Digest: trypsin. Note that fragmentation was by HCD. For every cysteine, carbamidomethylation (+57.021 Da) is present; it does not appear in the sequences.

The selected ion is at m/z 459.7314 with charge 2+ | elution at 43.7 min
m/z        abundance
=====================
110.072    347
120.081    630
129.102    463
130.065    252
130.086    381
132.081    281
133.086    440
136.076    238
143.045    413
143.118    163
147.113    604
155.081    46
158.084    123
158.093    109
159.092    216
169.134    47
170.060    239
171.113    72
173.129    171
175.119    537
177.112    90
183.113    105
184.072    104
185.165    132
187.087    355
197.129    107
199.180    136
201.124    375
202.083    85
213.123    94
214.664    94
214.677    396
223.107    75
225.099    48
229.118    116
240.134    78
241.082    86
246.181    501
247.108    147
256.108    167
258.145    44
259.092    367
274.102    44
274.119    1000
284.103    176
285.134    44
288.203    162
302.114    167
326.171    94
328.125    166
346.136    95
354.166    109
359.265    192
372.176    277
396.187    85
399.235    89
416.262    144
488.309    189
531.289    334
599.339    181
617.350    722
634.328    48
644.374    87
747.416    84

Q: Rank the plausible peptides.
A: DWEEIVK
Confidence: firm

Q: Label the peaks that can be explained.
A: 274.119 = a2 | 617.350 = y5 | 147.113 = y1 | 246.181 = y2 | 129.102 = y1-H2O | 130.086 = y1-NH3 | 372.176 = internal EEI | 159.092 = imm. W | 359.265 = y3 | 488.309 = y4 | 599.339 = y5-H2O | 284.103 = b2-H2O | 302.114 = b2 | 354.166 = internal EEI-H2O

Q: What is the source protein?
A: Non-structural maintenance of chromosomes element 4 homolog A (NSMCE4A, Q9NXX6, Homo sapiens), residues 359 to 365.